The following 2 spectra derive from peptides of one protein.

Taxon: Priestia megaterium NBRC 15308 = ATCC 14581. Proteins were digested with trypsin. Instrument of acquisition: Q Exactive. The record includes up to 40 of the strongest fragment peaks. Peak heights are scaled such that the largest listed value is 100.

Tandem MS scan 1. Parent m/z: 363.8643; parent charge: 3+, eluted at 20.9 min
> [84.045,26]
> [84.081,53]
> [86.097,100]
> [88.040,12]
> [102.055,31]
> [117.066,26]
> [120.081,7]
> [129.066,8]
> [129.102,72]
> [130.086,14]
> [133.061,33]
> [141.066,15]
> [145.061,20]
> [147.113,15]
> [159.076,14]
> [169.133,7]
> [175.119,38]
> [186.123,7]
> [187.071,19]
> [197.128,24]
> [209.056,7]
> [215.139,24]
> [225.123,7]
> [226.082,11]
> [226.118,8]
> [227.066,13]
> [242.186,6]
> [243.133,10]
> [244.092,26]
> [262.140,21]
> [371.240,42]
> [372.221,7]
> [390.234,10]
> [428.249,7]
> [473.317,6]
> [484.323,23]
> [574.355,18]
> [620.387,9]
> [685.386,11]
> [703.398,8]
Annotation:
imm E-H2O: 84.045
imm K-NH3: 84.081
imm L/I: 86.097
imm D: 88.040
imm E: 102.055
a2: 117.066
y1-H2O: 129.102
y1-NH3: 130.086
b2: 145.061
y1: 147.113
y2: 262.140
y3-H2O: 372.221
y3: 390.234
internal ALKD: 428.249
y5: 574.355
y6-H2O: 685.386
y6: 703.398
Proposed peptide: SGELEALKDK
Match confidence: very strong
Next best: none found

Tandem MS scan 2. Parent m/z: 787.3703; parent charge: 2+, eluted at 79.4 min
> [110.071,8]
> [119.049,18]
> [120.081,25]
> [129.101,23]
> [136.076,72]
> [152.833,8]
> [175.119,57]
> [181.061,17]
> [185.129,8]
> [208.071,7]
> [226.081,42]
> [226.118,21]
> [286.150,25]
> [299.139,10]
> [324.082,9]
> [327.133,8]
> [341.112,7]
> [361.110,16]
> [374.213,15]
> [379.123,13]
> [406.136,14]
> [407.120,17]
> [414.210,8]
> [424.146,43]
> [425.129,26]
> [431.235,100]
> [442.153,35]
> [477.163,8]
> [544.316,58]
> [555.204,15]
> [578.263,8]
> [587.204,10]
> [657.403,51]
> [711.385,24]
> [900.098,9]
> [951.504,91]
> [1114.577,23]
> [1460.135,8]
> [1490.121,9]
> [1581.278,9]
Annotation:
imm Y: 136.076
y1: 175.119
b2-H2O: 226.081
y2-NH3: 286.150
internal YY-CO: 299.139
internal YY: 327.133
b3-H2O: 341.112
y3: 374.213
y4-NH3: 414.210
y4: 431.235
b4-H2O: 442.153
y5: 544.316
y6: 657.403
y8: 951.504
y9: 1114.577
Proposed peptide: ENDTYYMLLGAQR
Match confidence: very strong
Next best: none found

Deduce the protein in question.
Sucrose-6-phosphate hydrolase (BG04_775, A0A0B6AKM6).

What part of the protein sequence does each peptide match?
SGELEALKDK (14-23), ENDTYYMLLGAQR (172-184).

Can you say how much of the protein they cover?
Of the 491 residues in the protein, the peptides cover 23, or 5%.